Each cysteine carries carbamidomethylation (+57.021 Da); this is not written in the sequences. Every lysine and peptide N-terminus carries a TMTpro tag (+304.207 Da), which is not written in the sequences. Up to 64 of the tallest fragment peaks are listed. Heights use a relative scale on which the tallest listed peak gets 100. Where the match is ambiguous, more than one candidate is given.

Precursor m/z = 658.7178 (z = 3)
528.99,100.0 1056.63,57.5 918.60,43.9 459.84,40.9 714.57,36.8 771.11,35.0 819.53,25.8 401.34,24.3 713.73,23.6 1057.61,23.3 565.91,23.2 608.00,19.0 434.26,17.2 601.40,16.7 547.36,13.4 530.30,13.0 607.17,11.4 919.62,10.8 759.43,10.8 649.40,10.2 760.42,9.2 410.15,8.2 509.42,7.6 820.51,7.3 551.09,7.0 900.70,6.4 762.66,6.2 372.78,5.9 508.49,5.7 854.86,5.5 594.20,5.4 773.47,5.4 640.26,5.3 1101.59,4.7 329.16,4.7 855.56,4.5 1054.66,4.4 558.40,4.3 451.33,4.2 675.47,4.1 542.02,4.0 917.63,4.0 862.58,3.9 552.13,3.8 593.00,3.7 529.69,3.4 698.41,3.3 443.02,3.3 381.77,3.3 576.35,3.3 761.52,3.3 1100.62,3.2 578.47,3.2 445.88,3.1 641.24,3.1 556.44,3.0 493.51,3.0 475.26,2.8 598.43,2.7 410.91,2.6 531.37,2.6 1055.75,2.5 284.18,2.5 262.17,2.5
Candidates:
  AVTVSGVPDAIILCVR [0.99]
Modifications: only the fixed ones; Error: +0.6 ppm; Neutral mass: 1973.132 Da; Order not shown by the fragments: A1-V2, C14-R16
Matched peaks: 434.26 -> y(3)+, 459.84 -> b(7)++, 475.26 -> b(2)+, 508.49 -> b(8)++, 528.99 -> y(9)++, 530.30 -> y(4)-NH3+, 531.37 -> y(4)-NH3+ isotope, 547.36 -> y(4)+, 558.40 -> b(3)-H2O+, 565.91 -> b(9)++, 576.35 -> b(3)+, 578.47 -> y(10)++, 601.40 -> b(10)++, 607.17 -> y(11)++, 675.47 -> b(4)+, 714.57 -> b(12)++, 771.11 -> b(13)++, 773.47 -> y(6)+, 819.53 -> b(6)+, 820.51 -> b(6)+ isotope, 918.60 -> b(7)+, 919.62 -> b(7)+ isotope, 1056.63 -> y(9)+, 1057.61 -> y(9)+ isotope

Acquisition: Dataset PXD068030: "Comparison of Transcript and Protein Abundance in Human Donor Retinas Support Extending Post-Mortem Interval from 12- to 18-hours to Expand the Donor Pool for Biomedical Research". This one is from Homo sapiens. Peptides were generated by digestion with trypsin. For these measurements the instrument was Orbitrap Eclipse and fragmentation was done by CID. Fragment tolerance: 0.5 m/z.